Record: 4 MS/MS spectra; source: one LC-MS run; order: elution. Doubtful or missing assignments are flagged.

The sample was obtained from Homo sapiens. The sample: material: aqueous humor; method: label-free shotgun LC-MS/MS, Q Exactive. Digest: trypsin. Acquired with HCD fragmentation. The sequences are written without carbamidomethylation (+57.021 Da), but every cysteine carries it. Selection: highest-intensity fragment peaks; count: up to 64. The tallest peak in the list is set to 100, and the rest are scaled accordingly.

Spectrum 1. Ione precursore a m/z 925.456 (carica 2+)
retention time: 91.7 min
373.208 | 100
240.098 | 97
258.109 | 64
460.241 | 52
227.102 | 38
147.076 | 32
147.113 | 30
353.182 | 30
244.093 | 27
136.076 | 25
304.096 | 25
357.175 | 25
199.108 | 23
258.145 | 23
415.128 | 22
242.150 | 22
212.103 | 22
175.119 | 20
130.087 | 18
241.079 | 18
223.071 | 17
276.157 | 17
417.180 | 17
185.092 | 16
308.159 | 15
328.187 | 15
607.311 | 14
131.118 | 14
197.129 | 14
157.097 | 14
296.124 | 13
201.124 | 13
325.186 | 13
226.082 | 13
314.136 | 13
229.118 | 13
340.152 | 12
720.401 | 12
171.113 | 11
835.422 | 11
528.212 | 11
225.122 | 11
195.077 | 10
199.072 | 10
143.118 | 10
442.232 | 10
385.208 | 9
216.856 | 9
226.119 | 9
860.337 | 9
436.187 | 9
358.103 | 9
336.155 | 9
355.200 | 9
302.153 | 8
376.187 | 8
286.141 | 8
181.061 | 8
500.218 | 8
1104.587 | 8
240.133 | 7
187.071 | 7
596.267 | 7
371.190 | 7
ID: EQLQDMGLVDLFSPEK with an M+1 precursor
How sure: probable, 90%
From protein: Antithrombin-III (SERPINC1, P01008); Residues: 365-380
Peak assignments:
130.087 → y(1)-NH3
143.118 → int GL-CO
147.113 → y(1)
157.097 → int SP-CO
171.113 → int GL
185.092 → int SP
199.108 → int PE-CO
201.124 → int DL-CO
227.102 → int PE
229.118 → int DL
240.098 → b(2)-H2O
241.079 → b(2)-NH3
242.150 → int QL
244.093 → int QD
258.109 → b(2)
258.145 → y(2)-H2O
276.157 → y(2)
296.124 → int SPE-H2O
302.153 → int MGL
304.096 → int DMG
314.136 → int SPE
328.187 → int LVD
353.182 → b(3)-H2O
355.200 → y(3)-H2O
357.175 → int LQD
371.190 → b(3)
373.208 → y(3)
376.187 → int DLF
385.208 → int GLVD
417.180 → int DMGL
442.232 → y(4)-H2O
460.241 → y(4)
596.267 → b(5)-H2O
607.311 → y(5)
720.401 → y(6)
835.422 → y(7)
1104.587 → y(10)

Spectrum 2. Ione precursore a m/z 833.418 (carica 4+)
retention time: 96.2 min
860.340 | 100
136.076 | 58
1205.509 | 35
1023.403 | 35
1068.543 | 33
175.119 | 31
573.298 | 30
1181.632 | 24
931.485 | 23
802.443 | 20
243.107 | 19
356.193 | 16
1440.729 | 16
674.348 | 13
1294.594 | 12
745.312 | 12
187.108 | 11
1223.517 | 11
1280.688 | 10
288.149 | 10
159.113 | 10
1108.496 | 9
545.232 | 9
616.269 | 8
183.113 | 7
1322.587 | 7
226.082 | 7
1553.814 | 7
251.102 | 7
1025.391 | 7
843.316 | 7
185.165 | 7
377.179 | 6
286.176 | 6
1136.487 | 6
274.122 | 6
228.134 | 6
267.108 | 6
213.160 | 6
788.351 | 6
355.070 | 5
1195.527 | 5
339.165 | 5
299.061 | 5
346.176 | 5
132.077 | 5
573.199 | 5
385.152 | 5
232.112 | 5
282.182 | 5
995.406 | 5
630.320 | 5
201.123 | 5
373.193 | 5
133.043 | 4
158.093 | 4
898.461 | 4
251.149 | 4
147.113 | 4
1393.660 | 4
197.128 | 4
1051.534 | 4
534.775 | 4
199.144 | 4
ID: RMPCAEDYLSVVLNQLCVLHEKTPVSDR with an M+1 precursor
How sure: probable, 90%
From protein: Albumin (ALB, P02768); Residues: 469-496
Peak assignments:
133.043 → imm C(cam)
136.076 → imm Y
158.093 → y(1)-NH3
159.113 → int SV-CO
175.119 → y(1)
183.113 → int LS-H2O
185.165 → int VL-CO
187.108 → int SV
197.128 → int PV
199.144 → int VV
201.123 → int LS
213.160 → int VL
228.134 → int LN
243.107 → int NQ
251.149 → int LH
267.108 → int HE
274.122 → int LC
286.176 → int SVV
288.149 → b(2)
356.193 → int LNQ
373.193 → int LCV
377.179 → y(3)
534.775 → y(9)^2
545.232 → b(4)
573.199 → int PCAED
573.298 → y(5)
616.269 → b(5)
674.348 → y(6)
745.312 → b(6)
802.443 → y(7)
843.316 → b(7)-NH3
860.340 → b(7)
898.461 → y(15)^2
931.485 → y(8)
995.406 → a(8)
1023.403 → b(8)
1068.543 → y(9)
1108.496 → a(9)
1136.487 → b(9)
1181.632 → y(10)
1195.527 → a(10)
1205.509 → b(10)-H2O
1223.517 → b(10)
1280.688 → y(11)
1294.594 → a(11)
1322.587 → b(11)
1440.729 → y(12)
1553.814 → y(13)

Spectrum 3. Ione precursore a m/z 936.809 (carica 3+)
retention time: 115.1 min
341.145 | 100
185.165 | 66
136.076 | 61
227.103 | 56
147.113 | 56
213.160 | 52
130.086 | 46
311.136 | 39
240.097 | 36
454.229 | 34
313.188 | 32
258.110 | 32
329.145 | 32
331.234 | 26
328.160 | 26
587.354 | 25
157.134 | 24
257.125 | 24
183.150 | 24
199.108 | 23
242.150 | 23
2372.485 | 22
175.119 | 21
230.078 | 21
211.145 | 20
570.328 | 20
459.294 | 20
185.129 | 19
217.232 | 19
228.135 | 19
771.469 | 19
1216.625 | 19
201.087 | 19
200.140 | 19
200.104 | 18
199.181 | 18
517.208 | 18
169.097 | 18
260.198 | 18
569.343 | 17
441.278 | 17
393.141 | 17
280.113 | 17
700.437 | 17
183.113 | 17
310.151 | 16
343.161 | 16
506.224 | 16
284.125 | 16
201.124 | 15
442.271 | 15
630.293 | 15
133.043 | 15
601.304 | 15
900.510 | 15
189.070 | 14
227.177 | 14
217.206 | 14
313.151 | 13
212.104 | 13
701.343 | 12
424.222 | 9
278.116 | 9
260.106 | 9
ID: VLLDNYCFPENLLGMQEAIQQAIK with an M+1 precursor
How sure: favoured, 80%
Next best: VLLDNYCFPEN(deam)LLGMQEAIQQAIK, outside chance, 5%
The extra dalton could be deamidation or an isotope peak.
From protein: Retinol-binding protein 3 (RBP3, P10745); Residues: 34-57
Peak assignments, taking the likeliest candidate:
130.086 → y(1)-NH3
133.043 → imm C(cam)
136.076 → imm Y
147.113 → y(1)
185.165 → a(2)
213.160 → b(2)
260.198 → y(2)
311.136 → int QEA-H2O
313.188 → int AIQ
328.160 → int QQA
329.145 → int QEA
331.234 → y(3)
341.145 → int PEN
343.161 → int LDN
393.141 → int DNY
442.271 → y(4)-NH3
454.229 → int PENL
459.294 → y(4)
506.224 → int LDNY
570.328 → y(5)-NH3
587.354 → y(5)
700.437 → y(6)
771.469 → y(7)
900.510 → y(8)
1216.625 → y(11)

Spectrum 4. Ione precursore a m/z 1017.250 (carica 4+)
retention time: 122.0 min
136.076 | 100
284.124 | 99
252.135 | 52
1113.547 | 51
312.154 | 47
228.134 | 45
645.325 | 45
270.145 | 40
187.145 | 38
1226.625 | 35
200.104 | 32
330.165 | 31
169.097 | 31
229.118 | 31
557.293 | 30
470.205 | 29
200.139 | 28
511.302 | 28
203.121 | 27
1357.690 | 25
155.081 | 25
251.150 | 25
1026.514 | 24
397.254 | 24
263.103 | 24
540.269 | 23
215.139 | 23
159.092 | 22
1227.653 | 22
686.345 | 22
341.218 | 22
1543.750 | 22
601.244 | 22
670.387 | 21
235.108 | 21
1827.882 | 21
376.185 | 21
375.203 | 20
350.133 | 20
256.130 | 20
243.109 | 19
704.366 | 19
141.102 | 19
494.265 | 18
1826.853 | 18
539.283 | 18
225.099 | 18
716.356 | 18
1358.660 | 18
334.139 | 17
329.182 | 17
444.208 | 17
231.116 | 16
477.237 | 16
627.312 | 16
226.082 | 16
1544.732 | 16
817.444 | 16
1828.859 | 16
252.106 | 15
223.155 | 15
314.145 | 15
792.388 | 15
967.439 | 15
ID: IDTINLFPATLFDAYMVAQNPGEWMLSCQNLNHLK with an M+1 precursor
How sure: favoured, 80%
Peak assignments:
136.076 → imm Y
159.092 → imm W
229.118 → b(2)
252.135 → int PAT-H2O
270.145 → int PAT
284.124 → int PGE
312.154 → b(3)-H2O
314.145 → int AQN
329.182 → int TIN
330.165 → b(3)
334.139 → int FDA
341.218 → int INL
350.133 → int DAY
375.203 → int NLF
376.185 → int LFD
397.254 → y(3)
444.208 → int DTIN
470.205 → int PGEW
477.237 → int TLFD
494.265 → y(4)-NH3
511.302 → y(4)
539.283 → b(5)-H2O
540.269 → b(5)-NH3
557.293 → b(5)
601.244 → int PGEWM
645.325 → int PATLFD
670.387 → b(6)
817.444 → b(7)
1026.514 → y(8)
1113.547 → y(9)
1226.625 → y(10)
1357.690 → y(11)
1543.750 → y(12)
1826.853 → y(15)